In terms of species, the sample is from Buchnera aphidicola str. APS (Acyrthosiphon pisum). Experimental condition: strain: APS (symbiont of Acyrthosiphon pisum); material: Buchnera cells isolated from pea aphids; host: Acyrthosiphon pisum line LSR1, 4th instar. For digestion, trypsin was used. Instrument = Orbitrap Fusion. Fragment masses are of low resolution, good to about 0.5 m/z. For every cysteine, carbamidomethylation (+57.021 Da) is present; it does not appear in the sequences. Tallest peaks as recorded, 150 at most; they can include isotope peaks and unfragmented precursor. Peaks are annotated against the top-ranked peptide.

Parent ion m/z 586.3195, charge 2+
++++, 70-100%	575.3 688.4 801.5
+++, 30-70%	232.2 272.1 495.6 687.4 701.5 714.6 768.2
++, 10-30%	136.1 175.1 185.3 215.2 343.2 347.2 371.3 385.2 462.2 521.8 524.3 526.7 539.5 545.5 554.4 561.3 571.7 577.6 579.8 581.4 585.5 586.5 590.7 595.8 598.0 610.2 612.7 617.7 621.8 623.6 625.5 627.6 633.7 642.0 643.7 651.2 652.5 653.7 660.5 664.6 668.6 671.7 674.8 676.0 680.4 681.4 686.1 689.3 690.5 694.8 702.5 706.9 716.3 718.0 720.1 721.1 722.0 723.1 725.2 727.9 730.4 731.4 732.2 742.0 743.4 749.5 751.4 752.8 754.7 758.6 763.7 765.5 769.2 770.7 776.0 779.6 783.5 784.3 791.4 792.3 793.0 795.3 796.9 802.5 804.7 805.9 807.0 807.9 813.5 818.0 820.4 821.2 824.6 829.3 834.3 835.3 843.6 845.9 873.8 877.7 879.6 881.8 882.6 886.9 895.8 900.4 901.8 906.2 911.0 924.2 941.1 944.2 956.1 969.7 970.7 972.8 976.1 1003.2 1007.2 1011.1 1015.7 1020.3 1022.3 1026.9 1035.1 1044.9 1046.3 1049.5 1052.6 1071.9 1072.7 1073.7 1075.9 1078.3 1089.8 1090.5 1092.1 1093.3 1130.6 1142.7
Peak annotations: 175.1 y1, 215.2 y2-NH3, 232.2 y2, 272.1 b3, 343.2 a4, 347.2 y3, 371.3 b4, 462.2 y4, 575.3 y5, 577.6 precursor-H2O 2+, 688.4 y6, 689.3 y6 iso1, 801.5 y7, 802.5 y7 iso1, 1015.7 y9
Rank 1: VGDVLLLDDGR (prob. 99%)
Modifications: none
Chemical formula: C50H86N14O18
Calculated monoisotopic mass: 1170.6245 Da
Precursor error: -0.0 ppm
Share of listed intensity explained: 18%
Residues whose order the peaks leave open: V1-G2